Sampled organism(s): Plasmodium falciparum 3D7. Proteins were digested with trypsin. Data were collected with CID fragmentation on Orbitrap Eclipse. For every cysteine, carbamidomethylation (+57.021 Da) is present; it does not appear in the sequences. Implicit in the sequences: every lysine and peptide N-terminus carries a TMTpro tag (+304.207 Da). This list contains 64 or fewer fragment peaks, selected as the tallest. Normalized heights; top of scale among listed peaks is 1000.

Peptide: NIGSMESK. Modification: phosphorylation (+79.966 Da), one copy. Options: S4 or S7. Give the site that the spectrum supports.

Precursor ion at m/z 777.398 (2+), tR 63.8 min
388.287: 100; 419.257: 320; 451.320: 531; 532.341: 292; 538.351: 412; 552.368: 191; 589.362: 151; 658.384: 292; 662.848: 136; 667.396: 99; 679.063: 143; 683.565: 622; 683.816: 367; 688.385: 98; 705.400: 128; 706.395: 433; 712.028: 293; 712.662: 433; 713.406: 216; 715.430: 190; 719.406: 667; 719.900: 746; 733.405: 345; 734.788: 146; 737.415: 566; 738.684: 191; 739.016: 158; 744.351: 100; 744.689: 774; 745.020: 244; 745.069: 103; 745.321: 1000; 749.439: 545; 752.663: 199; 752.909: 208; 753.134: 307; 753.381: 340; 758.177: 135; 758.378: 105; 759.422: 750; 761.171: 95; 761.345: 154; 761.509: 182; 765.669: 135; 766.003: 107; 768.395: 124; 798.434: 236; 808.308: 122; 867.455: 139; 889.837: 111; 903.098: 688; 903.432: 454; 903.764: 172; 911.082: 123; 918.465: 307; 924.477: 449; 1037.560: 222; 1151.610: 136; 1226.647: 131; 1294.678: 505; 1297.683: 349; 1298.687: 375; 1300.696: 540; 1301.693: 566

site: S4 | peptide: NIGS(ph)MESK. Evidence: y2 at 538.351, y3 at 667.396 and y4 at 798.434. Fits S4. Does not fit S7.

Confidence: 0.99
Ions assigned: {"b1": 419.257, "y1": 451.320, "b2": 532.341, "y2": 538.351, "b3": 589.362, "b4-H3PO4": 658.384, "y3": 667.396, "p-H2O++": 768.395, "y4": 798.434, "y5-H3PO4": 867.455, "b6-H3PO4": 918.465, "y6-H3PO4": 924.477, "y7-H3PO4": 1037.560}